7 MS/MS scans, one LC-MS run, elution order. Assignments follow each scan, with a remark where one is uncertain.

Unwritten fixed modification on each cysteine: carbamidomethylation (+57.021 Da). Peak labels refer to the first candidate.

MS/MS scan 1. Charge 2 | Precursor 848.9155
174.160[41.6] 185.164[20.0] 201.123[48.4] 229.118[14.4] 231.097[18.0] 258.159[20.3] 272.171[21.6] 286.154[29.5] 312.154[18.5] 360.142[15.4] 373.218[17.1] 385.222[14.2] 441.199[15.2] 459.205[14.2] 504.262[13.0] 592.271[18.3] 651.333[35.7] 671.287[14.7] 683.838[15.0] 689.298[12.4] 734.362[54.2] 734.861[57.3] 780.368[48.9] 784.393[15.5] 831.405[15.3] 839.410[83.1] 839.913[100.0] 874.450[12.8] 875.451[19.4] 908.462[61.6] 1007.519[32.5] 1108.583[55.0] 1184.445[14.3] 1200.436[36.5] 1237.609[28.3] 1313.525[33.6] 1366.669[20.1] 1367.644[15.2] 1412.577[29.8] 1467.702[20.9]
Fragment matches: 839.913 -> precursor-NH3++ | 839.410 -> precursor-H2O++ | 908.462 -> y7 | 734.861 -> y12++ isotope | 1108.583 -> y9 | 734.362 -> y12++ | 780.368 -> y6 | 201.123 -> a2 | 651.333 -> y5 | 1007.519 -> y8 | 1237.609 -> y10 | 272.171 -> y2 | 1467.702 -> y12 | 1366.669 -> y11 | 312.154 -> b3-H2O | 231.097 -> TE internal | 373.218 -> y3 | 360.142 -> TEE internal | 441.199 -> b4-H2O | 683.838 -> y11++ | 671.287 -> b6-H2O | 229.118 -> b2 | 459.205 -> b4 | 504.262 -> y4 | 689.298 -> b6
Possible identities:
  EVTEETVKEFMTPR as its M+1 isotope (prob. 99%)
Explained intensity: 71%
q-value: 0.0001
Source protein: Tryptophan--tRNA ligase, cytoplasmic (Wars1, A0A8C2MNR7)
Taxon: Cricetulus griseus

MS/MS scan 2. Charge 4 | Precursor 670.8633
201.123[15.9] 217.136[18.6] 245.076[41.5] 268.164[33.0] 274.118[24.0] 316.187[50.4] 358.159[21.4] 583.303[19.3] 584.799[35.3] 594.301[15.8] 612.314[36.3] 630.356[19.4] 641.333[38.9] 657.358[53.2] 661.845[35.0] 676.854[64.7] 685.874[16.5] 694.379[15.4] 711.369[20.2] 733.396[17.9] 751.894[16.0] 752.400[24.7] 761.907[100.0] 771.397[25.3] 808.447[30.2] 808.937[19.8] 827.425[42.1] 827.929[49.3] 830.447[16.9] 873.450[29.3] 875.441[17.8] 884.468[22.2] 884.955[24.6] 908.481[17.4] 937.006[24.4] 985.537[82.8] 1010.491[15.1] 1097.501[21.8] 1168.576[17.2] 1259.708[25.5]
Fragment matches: 985.537 -> y18++ | 657.358 -> y18+++ | 612.314 -> b6 | 268.164 -> PAV internal | 808.447 -> b8 | 1259.708 -> y11 | 752.400 -> y13++ isotope | 937.006 -> y17++ | 274.118 -> b2 | 711.369 -> b7 | 630.356 -> y11++ | 583.303 -> PGSLID internal | 685.874 -> y12-NH3++ | 751.894 -> y13++ | 594.301 -> b6-H2O | 694.379 -> y12++
Possible identities:
  SWAPAVVPGSLIDQPSGQKPNYIKK (prob. 90%)
Explained intensity: 38%
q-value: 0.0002
Source protein: Protein SEC13 homolog (Sec13, G3GX44)
Taxon: Cricetulus griseus

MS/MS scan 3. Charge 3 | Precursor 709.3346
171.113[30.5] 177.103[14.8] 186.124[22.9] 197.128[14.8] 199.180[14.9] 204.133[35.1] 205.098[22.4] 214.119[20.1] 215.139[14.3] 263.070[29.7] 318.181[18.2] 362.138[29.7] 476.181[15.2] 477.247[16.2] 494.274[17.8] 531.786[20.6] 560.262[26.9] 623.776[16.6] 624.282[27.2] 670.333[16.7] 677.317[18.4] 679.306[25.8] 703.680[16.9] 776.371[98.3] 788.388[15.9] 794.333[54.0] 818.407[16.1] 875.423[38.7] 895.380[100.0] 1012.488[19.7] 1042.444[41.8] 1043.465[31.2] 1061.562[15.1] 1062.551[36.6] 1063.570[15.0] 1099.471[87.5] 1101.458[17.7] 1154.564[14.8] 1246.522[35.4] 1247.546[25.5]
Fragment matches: 776.371 -> y13++ | 875.423 -> y7 | 263.070 -> b2 | 362.138 -> b3 | 1012.488 -> y8 | 670.333 -> y11++ | 818.407 -> y6 | 476.181 -> b4
Possible identities:
  M(+15.99)DVNVPDVEVHGPEW(+31.99)NLK (prob. 35%)
  other (prob. 65%)

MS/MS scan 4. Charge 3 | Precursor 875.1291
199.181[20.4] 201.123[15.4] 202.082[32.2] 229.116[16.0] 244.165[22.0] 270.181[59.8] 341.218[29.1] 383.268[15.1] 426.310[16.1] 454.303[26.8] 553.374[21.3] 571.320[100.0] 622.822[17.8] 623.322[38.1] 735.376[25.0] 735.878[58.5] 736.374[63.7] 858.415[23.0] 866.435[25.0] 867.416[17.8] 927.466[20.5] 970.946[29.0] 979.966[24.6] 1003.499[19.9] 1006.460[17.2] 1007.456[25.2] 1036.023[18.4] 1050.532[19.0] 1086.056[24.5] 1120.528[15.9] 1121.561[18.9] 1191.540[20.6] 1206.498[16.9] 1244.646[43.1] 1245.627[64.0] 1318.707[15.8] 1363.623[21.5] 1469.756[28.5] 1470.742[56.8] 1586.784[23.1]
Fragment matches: 1245.627 -> y12 | 736.374 -> y15++ isotope | 270.181 -> b3 | 735.878 -> y15++ | 1470.742 -> y15 | 623.322 -> y12++ | 970.946 -> y20-NH3++ | 454.303 -> b5 | 244.165 -> y2 | 553.374 -> b6 | 1036.023 -> y21++ | 426.310 -> a5 | 383.268 -> b4
Possible identities:
  GVLIAVLDTGVDPGAPGMQ(+0.98)VTSDGKPK (prob. 50%)
  GVLIAVLDTGVDPGAPGMQVTSDGKPK as its M+1 isotope (prob. 30%)
  other (prob. 20%)

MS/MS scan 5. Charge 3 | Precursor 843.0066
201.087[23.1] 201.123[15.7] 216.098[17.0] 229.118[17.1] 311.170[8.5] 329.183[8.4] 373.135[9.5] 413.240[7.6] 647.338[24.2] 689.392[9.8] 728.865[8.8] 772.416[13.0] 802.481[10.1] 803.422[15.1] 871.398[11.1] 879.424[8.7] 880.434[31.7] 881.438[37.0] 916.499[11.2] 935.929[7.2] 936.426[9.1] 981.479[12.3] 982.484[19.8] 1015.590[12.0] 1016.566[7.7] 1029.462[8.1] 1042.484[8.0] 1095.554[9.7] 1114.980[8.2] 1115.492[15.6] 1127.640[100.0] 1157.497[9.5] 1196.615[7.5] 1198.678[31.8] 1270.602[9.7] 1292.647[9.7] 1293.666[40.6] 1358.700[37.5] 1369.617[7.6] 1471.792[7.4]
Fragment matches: 201.087 -> b2 | 871.398 -> y15-H3PO4++ | 1270.602 -> y11-H3PO4 | 1157.497 -> y10-H3PO4 | 373.135 -> b4 | 936.426 -> y16-H3PO4++ isotope | 879.424 -> y8-H3PO4 | 1114.980 -> y19-H3PO4++ | 1042.484 -> y9-H3PO4 | 935.929 -> y16-H3PO4++
Possible identities:
  AEGDWEDQEVLDYFSDKES(+79.97)GK (prob. 50%)
  AEGDWEDQEVLDYFS(+79.97)DKESGK (prob. 35%)
  other (prob. 15%)

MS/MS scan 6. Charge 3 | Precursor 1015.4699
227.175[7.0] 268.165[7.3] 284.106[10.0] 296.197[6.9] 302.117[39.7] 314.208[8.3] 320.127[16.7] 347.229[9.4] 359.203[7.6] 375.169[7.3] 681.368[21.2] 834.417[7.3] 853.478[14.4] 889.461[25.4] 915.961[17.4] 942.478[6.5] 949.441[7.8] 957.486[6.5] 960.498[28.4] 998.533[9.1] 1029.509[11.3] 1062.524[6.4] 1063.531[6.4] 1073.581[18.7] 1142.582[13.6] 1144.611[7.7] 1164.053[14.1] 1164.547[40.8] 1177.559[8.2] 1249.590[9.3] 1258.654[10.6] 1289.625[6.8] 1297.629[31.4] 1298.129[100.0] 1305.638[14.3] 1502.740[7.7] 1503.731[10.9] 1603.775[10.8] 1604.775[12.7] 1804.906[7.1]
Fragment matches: 302.117 -> b3-H2O | 1297.629 -> y22++ | 320.127 -> b3 | 1164.053 -> y19++ | 1177.559 -> y10 | 949.441 -> y8 | 268.165 -> PGL internal | 834.417 -> y7 | 1063.531 -> y9 isotope | 1062.524 -> y9
Possible identities:
  MSTMPGLPTRPCFYDIDLDTETEQVK (prob. 90%)
Explained intensity: 24%
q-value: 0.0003
Source protein: Monofunctional C1-tetrahydrofolate synthase, mitochondrial (Mthfd1l, G3GU10)
Taxon: Cricetulus griseus

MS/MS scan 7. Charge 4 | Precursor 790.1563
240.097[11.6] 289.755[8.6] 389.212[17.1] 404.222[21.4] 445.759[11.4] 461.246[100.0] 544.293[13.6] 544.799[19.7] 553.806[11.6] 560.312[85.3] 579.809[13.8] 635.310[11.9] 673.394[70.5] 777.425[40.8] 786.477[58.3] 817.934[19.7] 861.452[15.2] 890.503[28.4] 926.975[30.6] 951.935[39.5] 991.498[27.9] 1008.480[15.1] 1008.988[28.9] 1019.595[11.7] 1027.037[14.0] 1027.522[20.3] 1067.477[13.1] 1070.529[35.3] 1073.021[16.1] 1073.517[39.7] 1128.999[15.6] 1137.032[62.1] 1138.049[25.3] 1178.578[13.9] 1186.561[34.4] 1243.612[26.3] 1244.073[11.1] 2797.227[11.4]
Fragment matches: 461.246 -> y5 | 560.312 -> y6 | 673.394 -> y7 | 786.477 -> y8 | 777.425 -> b8 | 1070.529 -> y20++ | 926.975 -> y17++ | 890.503 -> b9 | 991.498 -> y18++ | 404.222 -> y4 | 817.934 -> y15++ | 861.452 -> y16++
Possible identities:
  VPGPVQQALQSAEMSLDEIEQVILVGGATR and a sodium ion in place of a proton (+21.982 Da), position not fixed by the fragments (prob. 40%)
  other (prob. 60%)

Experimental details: organism=Cricetulus griseus. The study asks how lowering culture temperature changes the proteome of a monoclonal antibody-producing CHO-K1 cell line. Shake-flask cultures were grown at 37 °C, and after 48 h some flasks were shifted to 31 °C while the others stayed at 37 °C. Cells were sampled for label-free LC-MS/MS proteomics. Sample details: strain: CHO-K1 (monoclonal antibody producing); material: cells; medium: SFM-II; treatment: 37 °C (no shift). Proteolysis was carried out with trypsin. The instrument in this experiment was Orbitrap Eclipse; ions were fragmented by HCD.